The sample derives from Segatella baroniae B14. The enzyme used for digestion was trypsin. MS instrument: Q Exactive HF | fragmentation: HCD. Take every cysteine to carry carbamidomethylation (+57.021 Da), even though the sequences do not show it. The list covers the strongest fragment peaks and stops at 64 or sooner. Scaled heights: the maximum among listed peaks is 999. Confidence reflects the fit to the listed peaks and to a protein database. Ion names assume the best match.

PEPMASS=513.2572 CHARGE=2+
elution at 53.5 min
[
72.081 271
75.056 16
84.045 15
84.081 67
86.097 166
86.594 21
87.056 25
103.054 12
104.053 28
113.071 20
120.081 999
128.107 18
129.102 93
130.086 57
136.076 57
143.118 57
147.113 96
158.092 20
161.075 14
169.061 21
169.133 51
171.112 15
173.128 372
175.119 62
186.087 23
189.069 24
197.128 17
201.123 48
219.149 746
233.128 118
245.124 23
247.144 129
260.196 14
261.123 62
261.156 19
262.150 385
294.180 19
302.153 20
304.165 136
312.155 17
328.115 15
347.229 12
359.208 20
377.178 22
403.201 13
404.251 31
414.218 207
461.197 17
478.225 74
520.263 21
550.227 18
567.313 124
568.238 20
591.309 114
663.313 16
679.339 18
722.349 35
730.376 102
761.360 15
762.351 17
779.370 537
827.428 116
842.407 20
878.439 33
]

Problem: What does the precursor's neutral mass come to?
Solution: Neutral mass = 2 × (m/z − 1.00728) = 1024.500 Da.

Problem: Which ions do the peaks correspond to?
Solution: 175.119 -> y1 +R; 262.150 -> y2 +S; 377.178 -> y3 +D; 478.225 -> y4 +T; 591.309 -> y5 +L; 722.349 -> y6 +M; 779.370 -> y7 +G; 878.439 -> y8 +V; 247.144 -> b2 +FV; 304.165 -> b3 +G; 158.092 -> y1-NH3; 245.124 -> y2-NH3; 461.197 -> y4-NH3; 761.360 -> y7-H2O; 762.351 -> y7-NH3; 219.149 -> a2; 161.075 -> internal GM-CO; 189.069 -> internal GM; 302.153 -> internal GML; 403.201 -> internal GMLT; 72.081 -> immonium V; 86.097 -> immonium L/I; 104.053 -> immonium M; 120.081 -> immonium F

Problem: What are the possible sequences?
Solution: FVGMLTDSR
Certainty: 0.99

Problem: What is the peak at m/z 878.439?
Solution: m/z 878.439, ion y8, the last 8 residues (VGMLTDSR), charge 1+.

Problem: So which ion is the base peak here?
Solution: m/z: 120.081 | Ion: immonium F | Description: the immonium ion of phenylalanine